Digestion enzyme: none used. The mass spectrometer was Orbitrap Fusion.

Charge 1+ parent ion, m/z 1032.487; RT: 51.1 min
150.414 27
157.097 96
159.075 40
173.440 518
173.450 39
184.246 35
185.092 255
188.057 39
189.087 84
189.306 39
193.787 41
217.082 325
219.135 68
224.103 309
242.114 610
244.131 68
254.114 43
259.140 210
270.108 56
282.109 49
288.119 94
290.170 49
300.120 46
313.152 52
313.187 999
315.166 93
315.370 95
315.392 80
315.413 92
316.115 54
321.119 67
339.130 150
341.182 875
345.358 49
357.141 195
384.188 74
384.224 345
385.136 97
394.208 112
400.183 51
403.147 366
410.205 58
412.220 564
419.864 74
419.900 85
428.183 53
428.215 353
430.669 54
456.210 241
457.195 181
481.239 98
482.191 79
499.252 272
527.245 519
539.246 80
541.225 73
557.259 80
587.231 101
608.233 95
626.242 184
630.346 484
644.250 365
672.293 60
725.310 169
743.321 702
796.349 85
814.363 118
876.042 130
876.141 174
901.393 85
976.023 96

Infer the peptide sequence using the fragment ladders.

Precursor m/z 1032.487, charge 1+, neutral mass 1031.480 Da.

The y ladder begins at 19.018 (water plus a proton) and is read from the C-terminus:
y2 219.135: +200.117 = a gap consistent with L/I + S, or T + V
y3 290.170: +71.035 = A
y? 630.346: +340.176 = a stretch of undetermined residues
MH+ minus the last y ion: 402.14 = a stretch of undetermined residues

b ions in order from the N-terminus, measured from a proton (1.007):
b2 217.082: +216.075 = a gap consistent with C + L/I, or D + T, or E + S
b3 288.119: +71.037 = A
b4 403.147: +115.028 = D
b6 587.231: +184.084 = a gap consistent with P + S
b7 644.250: +57.019 = G
b8 743.321: +99.071 = V
b9 814.363: +71.042 = A
b10 901.393: +87.030 = S
Gap between the last b ion and the whole peptide (MH+, less water): 113.08 = L/I

Partial sequence: (216.075 Da)AD(184.084 Da)GVASL. I and L are not distinguished.

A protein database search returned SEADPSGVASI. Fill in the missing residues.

- SE: calculated 216.075, observed 216.075
- PS: calculated 184.085, observed 184.084
Calculated mass 1031.477 Da; observed 1031.480 Da.

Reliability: 99%
What each peak is: [(219.135, "y2 +SI"), (290.170, "y3 +A"), (630.346, "y7"), (217.082, "b2 +SE"), (288.119, "b3 +A"), (403.147, "b4 +D"), (587.231, "b6 +PS"), (644.250, "b7 +G"), (743.321, "b8 +V"), (814.363, "b9 +A"), (901.393, "b10 +S"), (482.191, "b5-H2O"), (626.242, "b7-H2O"), (725.310, "b8-H2O"), (796.349, "b9-H2O"), (189.087, "a2"), (224.103, "int(PSG-H2O)"), (242.114, "int(PSG)"), (244.131, "int(SGV)"), (282.109, "int(DPS-H2O)"), (300.120, "int(DPS)"), (315.166, "int(SGVA)"), (316.115, "int(EAD)"), (341.182, "int(PSGV)"), (357.141, "int(DPSG)"), (412.220, "int(PSGVA)"), (499.252, "int(PSGVAS)")]